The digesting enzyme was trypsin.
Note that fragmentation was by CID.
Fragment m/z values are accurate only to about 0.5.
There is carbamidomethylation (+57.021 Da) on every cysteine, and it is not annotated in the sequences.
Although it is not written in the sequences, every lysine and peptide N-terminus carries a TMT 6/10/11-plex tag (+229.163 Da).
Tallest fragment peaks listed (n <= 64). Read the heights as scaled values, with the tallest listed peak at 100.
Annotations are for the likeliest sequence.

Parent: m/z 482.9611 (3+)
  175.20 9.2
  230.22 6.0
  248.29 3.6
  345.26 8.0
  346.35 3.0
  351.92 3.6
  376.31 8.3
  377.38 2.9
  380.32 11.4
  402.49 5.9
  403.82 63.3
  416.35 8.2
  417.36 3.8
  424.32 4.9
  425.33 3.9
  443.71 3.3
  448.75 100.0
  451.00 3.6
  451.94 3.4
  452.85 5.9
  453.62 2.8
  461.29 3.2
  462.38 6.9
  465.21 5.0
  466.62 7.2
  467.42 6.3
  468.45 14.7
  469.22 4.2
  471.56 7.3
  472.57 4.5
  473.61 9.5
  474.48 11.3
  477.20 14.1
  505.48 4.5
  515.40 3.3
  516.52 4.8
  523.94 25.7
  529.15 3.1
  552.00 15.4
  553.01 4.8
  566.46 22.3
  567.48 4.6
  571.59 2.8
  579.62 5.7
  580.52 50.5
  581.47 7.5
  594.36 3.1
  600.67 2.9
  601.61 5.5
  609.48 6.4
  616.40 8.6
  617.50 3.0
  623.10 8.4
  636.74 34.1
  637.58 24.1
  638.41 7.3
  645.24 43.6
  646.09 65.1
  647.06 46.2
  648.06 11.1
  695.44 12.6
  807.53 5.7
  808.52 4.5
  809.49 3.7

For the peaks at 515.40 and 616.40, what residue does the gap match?
The peaks are 101.00 apart, matching threonine (T) with residue mass 101.05.

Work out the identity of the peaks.
* 175.20 = y1
* 515.40 = y5
* 616.40 = y6
* 552.00 = y8^2
* 345.26 = b1
* 416.35 = b3^2
* 523.94 = b6^2
* 580.52 = b7^2
* 636.74 = b8^2
* 477.20 = precursor-H2O^3
* 617.50 = y6+i

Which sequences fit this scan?
DKETGGILR
Confidence: 0.95

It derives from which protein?
Structural maintenance of chromosomes protein 2 (SMC2, O95347), residues 289 to 297.

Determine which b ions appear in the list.
b1, b3, b6, b7 and b8.

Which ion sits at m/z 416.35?
m/z 416.35 is due to b3^2, that is, the first 3 residues (DKE), charge 2+.

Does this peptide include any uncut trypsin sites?
1 missed, following K2.